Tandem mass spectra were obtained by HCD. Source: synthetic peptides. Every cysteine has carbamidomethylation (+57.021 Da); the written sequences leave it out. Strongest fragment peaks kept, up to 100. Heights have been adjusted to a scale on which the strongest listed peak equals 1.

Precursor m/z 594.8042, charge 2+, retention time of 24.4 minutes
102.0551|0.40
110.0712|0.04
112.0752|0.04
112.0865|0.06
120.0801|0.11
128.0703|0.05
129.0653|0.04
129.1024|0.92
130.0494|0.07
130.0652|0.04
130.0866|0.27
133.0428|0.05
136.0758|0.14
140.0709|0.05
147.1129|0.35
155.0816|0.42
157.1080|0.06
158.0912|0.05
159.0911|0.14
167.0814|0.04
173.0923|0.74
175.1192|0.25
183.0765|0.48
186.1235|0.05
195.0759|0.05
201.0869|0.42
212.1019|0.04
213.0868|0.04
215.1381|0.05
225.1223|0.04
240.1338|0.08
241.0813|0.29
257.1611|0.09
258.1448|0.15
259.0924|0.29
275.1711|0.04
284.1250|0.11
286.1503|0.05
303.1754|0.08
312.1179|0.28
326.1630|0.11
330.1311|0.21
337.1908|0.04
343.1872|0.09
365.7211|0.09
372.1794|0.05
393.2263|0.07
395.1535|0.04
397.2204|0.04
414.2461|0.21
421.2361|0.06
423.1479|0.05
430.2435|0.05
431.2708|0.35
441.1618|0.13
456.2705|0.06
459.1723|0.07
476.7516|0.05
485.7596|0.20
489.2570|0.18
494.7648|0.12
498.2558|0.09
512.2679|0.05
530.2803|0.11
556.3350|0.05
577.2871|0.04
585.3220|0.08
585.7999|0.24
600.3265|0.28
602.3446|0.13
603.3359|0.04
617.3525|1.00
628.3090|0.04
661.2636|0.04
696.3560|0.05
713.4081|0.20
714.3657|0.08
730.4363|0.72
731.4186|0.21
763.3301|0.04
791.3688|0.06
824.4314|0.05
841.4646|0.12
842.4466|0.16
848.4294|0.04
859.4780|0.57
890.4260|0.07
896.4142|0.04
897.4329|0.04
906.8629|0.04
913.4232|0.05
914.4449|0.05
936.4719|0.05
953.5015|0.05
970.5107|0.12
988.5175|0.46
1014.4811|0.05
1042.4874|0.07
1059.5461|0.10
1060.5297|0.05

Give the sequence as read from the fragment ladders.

With a charge of 2+, the precursor at m/z 594.8042 amounts to 1187.594 Da as a neutral molecule.

y series, C-terminal end first, starting from the mass of water plus a proton (19.018):
y1 147.1129: +128.0951 = K
y2 275.1711: +128.0582 = Q
y3 431.2708: +156.0997 = R
y4 617.3525: +186.0817 = W
y5 730.4363: +113.0838 = L/I
y6 859.4780: +129.0417 = E
y7 988.5175: +129.0395 = E
y8 1059.5461: +71.0286 = A
Step from the final y ion to the whole peptide (MH+): 129.06 = E

b-ion series, N-terminus onward, starting at 1.007 (a proton):
b2 201.0869: +200.0796 = possibly A + E (order not shown)
b3 330.1311: +129.0442 = E
b4 459.1723: +129.0412 = E
b? 914.4449: +455.2726 = unidentified residues
b? 1042.4874: +128.0425 = Q
From the final b ion to the full peptide (MH+, water subtracted): 128.10 = K

Peptide matched to the spectrum: EAEELWRQK, computed mass 1187.593 Da. Note that the steps do not separate L from I.

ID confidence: 99%
Peak labels: {"102.0551": "a1", "112.0865": "R-NH3 immonium", "129.1024": "y1-H2O", "130.0866": "y1-NH3", "147.1129": "y1", "159.0911": "W immonium", "173.0923": "a2", "183.0765": "b2-H2O", "201.0869": "b2", "241.0813": "EE-H2O internal", "257.1611": "y2-H2O", "258.1448": "y2-NH3", "259.0924": "EE internal", "275.1711": "y2", "312.1179": "b3-H2O", "330.1311": "b3", "343.1872": "WR internal", "365.7211": "y5++", "372.1794": "EEL internal", "414.2461": "y3-NH3", "421.2361": "y6-H2O++", "430.2435": "y6++", "431.2708": "y3", "441.1618": "b4-H2O", "456.2705": "LWR internal", "459.1723": "b4", "485.7596": "y7-H2O++", "494.7648": "y7++", "530.2803": "y8++", "585.7999": "prec-H2O++", "600.3265": "y4-NH3", "617.3525": "y4", "713.4081": "y5-NH3", "730.4363": "y5", "841.4646": "y6-H2O", "842.4466": "y6-NH3", "859.4780": "y6", "914.4449": "b7", "970.5107": "y7-H2O", "988.5175": "y7", "1042.4874": "b8", "1059.5461": "y8"}